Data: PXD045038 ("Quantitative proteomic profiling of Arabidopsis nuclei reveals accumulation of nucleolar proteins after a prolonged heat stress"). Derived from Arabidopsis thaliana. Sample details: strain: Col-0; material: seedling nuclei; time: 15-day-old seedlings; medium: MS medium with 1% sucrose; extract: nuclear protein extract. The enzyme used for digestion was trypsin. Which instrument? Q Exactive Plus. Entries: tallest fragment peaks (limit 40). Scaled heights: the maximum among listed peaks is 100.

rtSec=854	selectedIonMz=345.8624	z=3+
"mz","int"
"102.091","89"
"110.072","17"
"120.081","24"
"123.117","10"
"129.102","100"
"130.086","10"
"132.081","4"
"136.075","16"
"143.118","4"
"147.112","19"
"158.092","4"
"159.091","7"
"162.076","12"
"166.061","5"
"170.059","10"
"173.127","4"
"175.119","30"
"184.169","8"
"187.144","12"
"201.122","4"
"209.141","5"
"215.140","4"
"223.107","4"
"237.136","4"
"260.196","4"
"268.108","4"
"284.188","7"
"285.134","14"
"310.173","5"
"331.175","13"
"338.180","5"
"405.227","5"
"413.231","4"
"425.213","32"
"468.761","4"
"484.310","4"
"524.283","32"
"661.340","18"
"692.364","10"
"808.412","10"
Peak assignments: 175.12 [y1]; 338.18 [y2]; 425.21 [y3]; 524.28 [y4]; 661.34 [y5]; 331.18 [y5^2]; 808.41 [y6]; 468.76 [y7^2]; 158.09 [y1-NH3]; 413.23 [int(KFH)]; 110.07 [H immonium]; 120.08 [F immonium]; 136.08 [Y immonium]
Sequence: VKFHVSYR (99%)
Theoretical neutral mass: 1034.5661 Da
Error: -0.8 ppm
Intensity explained: 36%
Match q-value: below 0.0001
Measured neutral mass: 1034.565 Da